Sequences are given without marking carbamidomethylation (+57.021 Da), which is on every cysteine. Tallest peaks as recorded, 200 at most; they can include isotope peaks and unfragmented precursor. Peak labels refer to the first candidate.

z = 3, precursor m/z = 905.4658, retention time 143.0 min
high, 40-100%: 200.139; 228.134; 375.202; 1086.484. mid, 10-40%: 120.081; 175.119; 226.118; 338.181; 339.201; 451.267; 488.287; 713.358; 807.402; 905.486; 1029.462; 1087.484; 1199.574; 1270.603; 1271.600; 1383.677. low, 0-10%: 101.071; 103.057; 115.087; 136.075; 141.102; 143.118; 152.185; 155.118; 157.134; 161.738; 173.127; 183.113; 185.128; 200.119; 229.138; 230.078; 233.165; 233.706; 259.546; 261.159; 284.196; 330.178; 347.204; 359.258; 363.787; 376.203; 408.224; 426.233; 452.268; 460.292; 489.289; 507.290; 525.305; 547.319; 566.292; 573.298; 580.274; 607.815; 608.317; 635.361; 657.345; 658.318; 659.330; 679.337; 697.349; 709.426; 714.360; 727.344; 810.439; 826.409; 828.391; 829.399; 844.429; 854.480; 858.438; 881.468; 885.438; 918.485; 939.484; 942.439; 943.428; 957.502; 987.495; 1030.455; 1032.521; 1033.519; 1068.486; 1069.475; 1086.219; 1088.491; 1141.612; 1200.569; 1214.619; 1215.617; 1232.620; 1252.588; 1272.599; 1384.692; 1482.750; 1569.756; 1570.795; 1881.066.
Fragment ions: 1086.484 is y9, 200.139 is a2, 375.202 is b3, 228.134 is b2, 1270.603 is y11, 1087.484 is y9 iso1, 1199.574 is y10, 120.081 is F immonium, 1029.462 is y8, 1383.677 is y12, 713.358 is y5, 226.118 is int(PQ), 488.287 is b4, 451.267 is y3, 175.119 is y1, 339.201 is int(PQL), 338.181 is y2, 807.402 is b7, 1271.600 is y11 iso1, 1214.619 is b11-H2O, 1384.692 is y12 iso1, 1200.569 is y10 iso1, 233.165 is int(IF-CO), 942.439 is y7, 261.159 is int(IF), 1088.491 is y9 iso2, 1068.486 is y9-H2O, 136.075 is Y immonium, 828.391 is y6, 185.128 is int(IA), 714.360 is y5 iso1, 1482.750 is y13, 525.305 is int(PQLSV), 566.292 is y4, 376.203 is b3 iso1, 1032.521 is b9, 426.233 is int(PQLS), 460.292 is a4, 829.399 is y6 iso1, 157.134 is int(IA-CO), 1252.588 is y11-H2O, 229.138 is b2 iso1, 284.196 is int(VIA), 1033.519 is b9 iso1, 452.268 is y3 iso1, 347.204 is a3, 1215.617 is b11-H2O iso1, 635.361 is b5, 1272.599 is y11 iso2, 489.289 is b4 iso1, 1232.620 is b11, 230.078 is int(ND), 101.071 is Q immonium
Likeliest peptide: NIFIFGDPQLSVIALGSNDFDIYR
Confidence: confident
PTMs: none
Elemental formula: C126H188N30O37
Calculated monoisotopic mass: 2713.3752 Da
Precursor mass error: +0.1 ppm
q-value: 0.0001
Neutral mass: 2713.376 Da
Residues the ladder does not order: N1-I2, G6-D7, P8-Q9, L10-S11

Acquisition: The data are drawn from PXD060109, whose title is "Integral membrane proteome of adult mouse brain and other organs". The sample was prepared from Mus musculus. Experimental condition: genotype: wild type; material: bladder; extract: integral membrane fraction (carbonate-extracted); time: adult. Digestion protease: trypsin.